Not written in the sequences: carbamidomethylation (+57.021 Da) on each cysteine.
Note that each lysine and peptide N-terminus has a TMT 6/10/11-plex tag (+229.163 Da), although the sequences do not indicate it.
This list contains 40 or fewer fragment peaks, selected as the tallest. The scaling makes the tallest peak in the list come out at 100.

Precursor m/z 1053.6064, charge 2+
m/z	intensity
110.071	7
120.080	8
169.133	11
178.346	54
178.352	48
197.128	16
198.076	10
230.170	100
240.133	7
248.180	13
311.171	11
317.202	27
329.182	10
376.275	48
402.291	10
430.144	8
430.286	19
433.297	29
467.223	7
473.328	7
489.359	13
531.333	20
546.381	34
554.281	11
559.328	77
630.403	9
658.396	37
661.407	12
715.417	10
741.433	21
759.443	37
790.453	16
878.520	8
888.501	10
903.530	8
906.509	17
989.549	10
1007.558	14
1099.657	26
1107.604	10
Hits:
#1 SLEVTFTPVIEDIGK | 99%
Modified residues: only the fixed ones; Elemental formula: C91[13C]8H162N18[15N]2O29; Monoisotopic mass: 2105.2026 Da; Intensity explained: 75%; Bonds covered: 13 of 14; Measured neutral mass: 2105.198 Da; Order not fixed by the main ion series: P8-V9
Explained peaks: 120.080 -> F immonium | 169.133 -> internal PV-28 | 197.128 -> internal PV | 230.170 -> tag ion | 317.202 -> b1 | 376.275 -> y1 | 402.291 -> a2 | 430.286 -> b2 | 433.297 -> y2 | 531.333 -> a3 | 546.381 -> y3 | 554.281 -> internal PVIED | 559.328 -> b3 | 630.403 -> a4 | 658.396 -> b4 | 661.407 -> y4 | 741.433 -> b5-18 | 759.443 -> b5 | 790.453 -> y5 | 878.520 -> a6 | 888.501 -> b6-18 | 903.530 -> y6 | 906.509 -> b6 | 989.549 -> b7-18 | 1007.558 -> b7 | 1099.657 -> y8

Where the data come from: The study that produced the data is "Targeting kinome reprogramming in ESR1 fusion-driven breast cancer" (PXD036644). The study covers Homo sapiens and Mus musculus. Recorded for this sample: material: patient-derived xenograft tumor; clinical group: ER-positive breast cancer; fraction: 05. The enzyme used for digestion was trypsin. Measured on LTQ Orbitrap (HCD).